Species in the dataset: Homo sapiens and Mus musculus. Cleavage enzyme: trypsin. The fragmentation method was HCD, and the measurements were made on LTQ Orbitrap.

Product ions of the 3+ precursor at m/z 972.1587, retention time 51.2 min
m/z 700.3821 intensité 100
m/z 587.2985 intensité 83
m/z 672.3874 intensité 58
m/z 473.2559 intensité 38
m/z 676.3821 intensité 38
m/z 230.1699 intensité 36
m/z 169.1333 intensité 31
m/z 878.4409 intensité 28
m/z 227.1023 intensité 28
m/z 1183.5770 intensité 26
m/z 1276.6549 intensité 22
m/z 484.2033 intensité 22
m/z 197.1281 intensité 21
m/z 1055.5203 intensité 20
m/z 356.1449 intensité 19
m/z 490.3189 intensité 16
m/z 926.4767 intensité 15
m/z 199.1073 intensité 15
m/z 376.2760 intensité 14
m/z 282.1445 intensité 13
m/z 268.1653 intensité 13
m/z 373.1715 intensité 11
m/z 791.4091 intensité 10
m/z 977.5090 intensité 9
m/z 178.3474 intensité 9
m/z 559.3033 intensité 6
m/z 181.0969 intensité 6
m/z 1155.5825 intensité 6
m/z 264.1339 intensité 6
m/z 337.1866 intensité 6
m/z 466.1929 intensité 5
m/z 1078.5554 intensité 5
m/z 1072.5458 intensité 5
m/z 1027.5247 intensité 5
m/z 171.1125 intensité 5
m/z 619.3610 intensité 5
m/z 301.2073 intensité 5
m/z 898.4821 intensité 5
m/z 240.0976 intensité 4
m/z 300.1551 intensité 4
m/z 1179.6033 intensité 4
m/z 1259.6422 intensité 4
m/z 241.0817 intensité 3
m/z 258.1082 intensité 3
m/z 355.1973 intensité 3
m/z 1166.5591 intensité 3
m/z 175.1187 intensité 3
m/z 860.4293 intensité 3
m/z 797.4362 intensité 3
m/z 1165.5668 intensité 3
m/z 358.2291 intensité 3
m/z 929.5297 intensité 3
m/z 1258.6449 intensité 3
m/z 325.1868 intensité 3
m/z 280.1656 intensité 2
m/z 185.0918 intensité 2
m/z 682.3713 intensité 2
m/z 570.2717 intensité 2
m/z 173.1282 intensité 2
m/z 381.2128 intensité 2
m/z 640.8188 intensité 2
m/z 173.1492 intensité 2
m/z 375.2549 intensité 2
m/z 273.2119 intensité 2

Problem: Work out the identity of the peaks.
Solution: 376.28 (y1 +K(tmt)), 490.32 (y2 +N), 619.36 (y3 +E), 676.38 (y4 +G), 791.41 (y5 +D), 878.44 (y6 +S), 977.51 (y7 +V), 1078.56 (y8 +T), 1179.60 (y9 +T), 1276.65 (y10 +P), 301.21 (b1 +(tmt)-A), 358.23 (b2 +G), 473.26 (b3 +D), 587.30 (b4 +N), 700.38 (b5 +I), 797.44 (b6 +P), 926.48 (b7 +E), 1055.52 (b8 +E), 1183.58 (b9 +Q), 860.43 (y6-H2O), 1258.64 (y10-H2O), 1259.64 (y10-NH3), 1155.58 (y20-H2O 2+), 570.27 (b4-NH3), 682.37 (b5-H2O), 1165.57 (b9-H2O), 1166.56 (b9-NH3), 273.21 (a1), 559.30 (a4), 672.39 (a5), 898.48 (a7), 1027.52 (a8), 169.13 (internal PV-CO), 171.11 (internal VA), 181.10 (internal TP-H2O), 197.13 (internal PV), 199.11 (internal TP), 227.10 (internal PE), 240.10 (internal EQ-H2O), 258.11 (internal EQ), 268.17 (internal PVA), 282.14 (internal TPT-H2O), 300.16 (internal TPT), 325.19 (internal NIP), 355.20 (internal PVAS), 356.14 (internal PEE), 484.20 (internal PEEQ), 230.17 (intact tag)

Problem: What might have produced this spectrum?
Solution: (tmt)-AGDNIPEEQPVASTPTTVSDGENK(tmt)
Confidence in the match: 0.99

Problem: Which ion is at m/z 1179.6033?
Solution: That peak, m/z 1179.6033, is y9: the last 9 residues (TTVSDGENK), charge 1+.

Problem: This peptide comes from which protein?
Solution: Thioredoxin-related transmembrane protein 2 (TMX2, Q9Y320, Homo sapiens), residues 270 to 293.

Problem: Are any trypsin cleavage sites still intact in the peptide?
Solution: Count: 0.

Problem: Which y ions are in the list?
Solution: y1, y2, y3, y4, y5, y6, y7, y8, y9 and y10.